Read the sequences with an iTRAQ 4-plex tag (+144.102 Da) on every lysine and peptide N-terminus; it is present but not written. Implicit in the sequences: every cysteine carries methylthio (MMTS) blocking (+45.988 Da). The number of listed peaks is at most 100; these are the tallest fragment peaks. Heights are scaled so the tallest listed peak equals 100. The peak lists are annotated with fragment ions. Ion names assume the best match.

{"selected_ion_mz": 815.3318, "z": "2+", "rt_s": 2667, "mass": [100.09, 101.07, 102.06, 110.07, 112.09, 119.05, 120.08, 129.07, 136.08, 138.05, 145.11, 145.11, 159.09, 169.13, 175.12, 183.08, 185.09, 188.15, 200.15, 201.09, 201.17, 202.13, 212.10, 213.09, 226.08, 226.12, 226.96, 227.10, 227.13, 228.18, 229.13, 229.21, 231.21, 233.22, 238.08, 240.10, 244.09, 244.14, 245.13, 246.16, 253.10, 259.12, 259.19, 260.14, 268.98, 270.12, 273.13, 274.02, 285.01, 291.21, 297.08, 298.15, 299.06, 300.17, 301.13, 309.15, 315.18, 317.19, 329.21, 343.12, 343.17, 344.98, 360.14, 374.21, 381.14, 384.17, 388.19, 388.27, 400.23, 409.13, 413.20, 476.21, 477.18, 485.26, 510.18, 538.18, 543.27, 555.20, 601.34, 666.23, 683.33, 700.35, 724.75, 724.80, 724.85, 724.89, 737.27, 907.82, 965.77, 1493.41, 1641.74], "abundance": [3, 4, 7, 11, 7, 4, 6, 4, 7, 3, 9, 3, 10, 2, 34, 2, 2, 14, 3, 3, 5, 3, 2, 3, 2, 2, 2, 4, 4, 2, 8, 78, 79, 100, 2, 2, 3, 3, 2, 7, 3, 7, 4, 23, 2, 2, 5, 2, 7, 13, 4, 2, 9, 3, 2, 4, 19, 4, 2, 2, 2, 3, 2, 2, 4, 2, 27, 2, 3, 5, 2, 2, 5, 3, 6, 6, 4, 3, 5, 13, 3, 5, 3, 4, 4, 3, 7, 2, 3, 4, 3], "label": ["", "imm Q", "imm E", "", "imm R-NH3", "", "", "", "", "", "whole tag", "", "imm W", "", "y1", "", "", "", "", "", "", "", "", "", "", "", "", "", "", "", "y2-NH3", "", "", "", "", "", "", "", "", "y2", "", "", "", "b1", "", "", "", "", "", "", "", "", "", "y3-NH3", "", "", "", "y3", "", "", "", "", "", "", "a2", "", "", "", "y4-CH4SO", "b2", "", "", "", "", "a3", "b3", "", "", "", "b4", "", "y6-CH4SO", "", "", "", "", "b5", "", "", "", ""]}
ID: DCEQAENWM(+15.99)AAR, 0.90; or DCEQAENW(+15.99)MAAR, 0.05
The fragments leave the site open.
Formula: C62[13C]3H100N19[15N]O23S3
Calculated monoisotopic mass: 1628.6503 Da
Cleavages seen: 8 of 11
Organism: Mus musculus

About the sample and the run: The biological source of the sample is Mus musculus. An enhancer in the IGF2 locus found hypomethylated in neurons of people with major psychosis was deleted in mice to test its role in dopamine function. Striatal synaptosomes from wild-type and Igf2 enhancer knockout mice (two pools of three mice per genotype) were compared by iTRAQ 4-plex quantitative proteomics. Recorded for this sample: strain: 129S1 background; material: striatal synaptosomes; itraq channels: wild type and Igf2 enhancer knockout striatum pools. Protease used: trypsin. For these measurements the instrument was Q Exactive.